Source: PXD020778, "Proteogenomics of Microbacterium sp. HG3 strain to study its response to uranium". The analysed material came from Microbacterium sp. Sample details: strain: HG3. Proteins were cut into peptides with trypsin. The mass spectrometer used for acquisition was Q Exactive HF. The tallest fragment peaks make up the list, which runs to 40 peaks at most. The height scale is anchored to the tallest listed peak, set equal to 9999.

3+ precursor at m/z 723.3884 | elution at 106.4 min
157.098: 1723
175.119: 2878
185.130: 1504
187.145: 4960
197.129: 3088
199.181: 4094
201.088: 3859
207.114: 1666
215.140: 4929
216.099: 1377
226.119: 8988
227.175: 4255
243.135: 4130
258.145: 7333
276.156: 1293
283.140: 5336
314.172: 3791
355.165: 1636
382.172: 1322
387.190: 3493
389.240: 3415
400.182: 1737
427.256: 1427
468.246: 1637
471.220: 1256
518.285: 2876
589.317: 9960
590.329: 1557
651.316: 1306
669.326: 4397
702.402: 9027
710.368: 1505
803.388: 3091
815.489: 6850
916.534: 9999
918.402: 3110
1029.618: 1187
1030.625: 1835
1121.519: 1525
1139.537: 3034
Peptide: SGLEGPQPSSQALTLLAELEK
Estimated confidence: 99%
Mods: none; Calculated mass: 2167.1372 Da; Precursor mass error: +2.8 ppm; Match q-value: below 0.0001; Precursor neutral mass: 2167.143 Da
Peak identities:
276.156 → y2+
389.240 → y3+
518.285 → y4+
589.317 → y5+
702.402 → y6+
815.489 → y7+
916.534 → y8+
1029.618 → y9+
258.145 → b3+
387.190 → b4+
669.326 → b7+
1139.537 → b12+
651.316 → b7-H2O+
1121.519 → b12-H2O+
185.130 → int. AL
187.145 → int. LT-CO
197.129 → int. LT-H2O
199.181 → int. LL-CO
201.088 → int. AE
215.140 → int. LT
216.099 → int. SQ
226.119 → int. PQ
227.175 → int. LL
243.135 → int. LE
283.140 → int. GPQ
314.172 → int. LAE
400.182 → int. QPSS
427.256 → int. LLAE
471.220 → int. PSSQA